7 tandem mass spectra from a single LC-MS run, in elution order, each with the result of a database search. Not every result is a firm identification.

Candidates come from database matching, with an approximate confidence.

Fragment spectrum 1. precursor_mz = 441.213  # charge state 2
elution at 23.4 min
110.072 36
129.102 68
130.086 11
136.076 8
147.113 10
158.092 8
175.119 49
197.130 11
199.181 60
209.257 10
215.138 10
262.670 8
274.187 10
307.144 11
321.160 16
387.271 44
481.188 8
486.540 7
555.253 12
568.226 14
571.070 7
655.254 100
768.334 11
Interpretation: ILSSC[Carbamidomethyl]C[Propionamide]K 0.90
Calculated monoisotopic mass: 880.4147 Da
Annotated peaks: y(1) 147.11, y(2) 321.16, y(3) 481.19, y(4) 568.23, y(5) 655.25, y(6) 768.33, y(1)-H2O 129.10, y(1)-NH3 130.09, a(2) 199.18

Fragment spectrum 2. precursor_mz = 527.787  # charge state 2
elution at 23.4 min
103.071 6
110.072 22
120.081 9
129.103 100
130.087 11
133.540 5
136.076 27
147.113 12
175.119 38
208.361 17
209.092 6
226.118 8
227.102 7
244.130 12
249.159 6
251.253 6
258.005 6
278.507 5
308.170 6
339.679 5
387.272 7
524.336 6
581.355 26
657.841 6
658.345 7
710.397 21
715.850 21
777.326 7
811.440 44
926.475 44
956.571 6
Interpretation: KDTEGHLVR 0.99
Calculated monoisotopic mass: 1053.5567 Da
Annotated peaks: y(1) 175.12, y(3) 387.27, y(4) 524.34, y(5) 581.36, y(6) 710.40, y(7) 811.44, y(8) 926.48, b(2) 244.13, b(2)-H2O 226.12, b(2)-NH3 227.10, int. GHL 308.17, imm(H) 110.07

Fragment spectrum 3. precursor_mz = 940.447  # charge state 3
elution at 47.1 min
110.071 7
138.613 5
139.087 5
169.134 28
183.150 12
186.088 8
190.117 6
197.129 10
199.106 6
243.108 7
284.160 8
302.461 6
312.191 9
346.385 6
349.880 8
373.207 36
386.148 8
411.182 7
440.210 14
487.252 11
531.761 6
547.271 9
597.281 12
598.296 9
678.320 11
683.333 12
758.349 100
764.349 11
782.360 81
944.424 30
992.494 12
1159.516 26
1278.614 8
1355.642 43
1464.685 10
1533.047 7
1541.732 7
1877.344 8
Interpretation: C[Carbamidomethyl]LHSVGQPLTGQGEPVSQWPC[Propionamide]NPEK 0.75; alternatively something else 0.25
Annotated peaks: y(3) 373.21, y(4) 487.25, y(6) 758.35, y(7) 944.42, y(9) 1159.52, y(11) 1355.64, y(11)²⁺ 678.32, b(3) 411.18, b(5) 597.28, b(7) 782.36, b(8)²⁺ 440.21, b(9) 992.49, b(10)²⁺ 547.27, b(12) 1278.61, b(14) 1464.69, b(7)-H2O 764.35, int. PV-CO 169.13, int. GQ 186.09, int. PV 197.13, int. GQG 243.11, int. PVS 284.16, int. PLT 312.19, int. PC[Propionamide]N 386.15, int. PVSQW 598.30, imm(H) 110.07

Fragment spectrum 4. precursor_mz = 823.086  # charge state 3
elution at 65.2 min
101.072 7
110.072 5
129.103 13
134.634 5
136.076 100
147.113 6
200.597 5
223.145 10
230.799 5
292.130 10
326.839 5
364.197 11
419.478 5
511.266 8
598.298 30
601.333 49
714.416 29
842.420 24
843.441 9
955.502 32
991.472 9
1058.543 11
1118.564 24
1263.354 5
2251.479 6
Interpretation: [Acetyl]-LAHFSPFLYYQSQELPNGSVK 0.80; alternatively something else 0.20
Annotated peaks: y(1) 147.11, y(6) 601.33, y(7) 714.42, y(10) 1058.54, b(3) 364.20, b(4) 511.27, b(5) 598.30, b(7) 842.42, b(8) 955.50, b(9) 1118.56, y(1)-H2O 129.10, int. YQ 292.13, imm(Q) 101.07, imm(H) 110.07, imm(Y) 136.08

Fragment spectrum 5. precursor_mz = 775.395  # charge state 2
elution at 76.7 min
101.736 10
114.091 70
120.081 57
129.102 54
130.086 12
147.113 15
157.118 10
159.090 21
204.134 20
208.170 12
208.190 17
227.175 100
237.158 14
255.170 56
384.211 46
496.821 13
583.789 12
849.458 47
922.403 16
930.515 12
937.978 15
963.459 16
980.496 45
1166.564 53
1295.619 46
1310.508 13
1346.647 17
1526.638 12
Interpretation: [Acetyl]-VLEWMFNRIDGK 0.80; alternatively something else 0.20
Annotated peaks: y(1) 147.11, y(2) 204.13, y(7) 849.46, y(8) 980.50, y(9) 1166.56, y(9)²⁺ 583.79, y(10) 1295.62, b(2) 255.17, b(3) 384.21, b(10) 1346.65, y(1)-H2O 129.10, y(1)-NH3 130.09, y(8)-NH3 963.46, b(2)-H2O 237.16, a(1) 114.09, a(2) 227.18, imm(F) 120.08, imm(W) 159.09

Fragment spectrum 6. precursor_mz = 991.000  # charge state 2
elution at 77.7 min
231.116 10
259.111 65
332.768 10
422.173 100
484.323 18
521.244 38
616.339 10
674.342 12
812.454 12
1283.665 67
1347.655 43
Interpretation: [Delta:H(2)C(2)]-TMYVLPFSM[Oxidation]GPVGSPLSR 0.40; alternatively something else 0.60
Annotated peaks: y(6) 616.34, y(8) 812.45, y(13) 1347.66, y(13)²⁺ 674.34, b(2) 259.11, b(3) 422.17, b(4) 521.24, y(13)-CH4SO 1283.67, a(2) 231.12

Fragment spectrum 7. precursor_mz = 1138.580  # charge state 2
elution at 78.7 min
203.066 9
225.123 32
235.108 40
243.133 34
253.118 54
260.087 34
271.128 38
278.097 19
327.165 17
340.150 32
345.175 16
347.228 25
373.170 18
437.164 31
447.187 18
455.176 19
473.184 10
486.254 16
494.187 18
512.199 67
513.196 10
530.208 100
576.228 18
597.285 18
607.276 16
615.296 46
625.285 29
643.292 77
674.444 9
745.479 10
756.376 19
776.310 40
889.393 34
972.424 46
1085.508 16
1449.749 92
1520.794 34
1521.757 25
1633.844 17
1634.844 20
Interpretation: [Acetyl]-EVSDGIIAPGYEEEALTILSK 0.40; alternatively something else 0.60
Annotated peaks: y(3) 347.23, y(6) 674.44, y(7) 745.48, y(13) 1449.75, y(14) 1520.79, b(2) 271.13, b(4) 473.18, b(5) 530.21, b(6) 643.29, b(7) 756.38, b(2)-H2O 253.12, b(3)-H2O 340.15, b(4)-H2O 455.18, b(5)-H2O 512.20, b(6)-H2O 625.29, a(2) 243.13, a(6) 615.30, int. SD 203.07, int. SDG 260.09, int. SDGI 373.17, int. PGYE 447.19, int. PGYEE 576.23

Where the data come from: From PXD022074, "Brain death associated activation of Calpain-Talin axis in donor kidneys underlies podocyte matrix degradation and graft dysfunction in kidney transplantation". In terms of species, the sample is from Homo sapiens. Experimental condition: run type: fraction series; material: kidney cortex biopsy, pooled; fraction: gel slice 11. Protease used: trypsin. Acquisition was done on Q Exactive HF.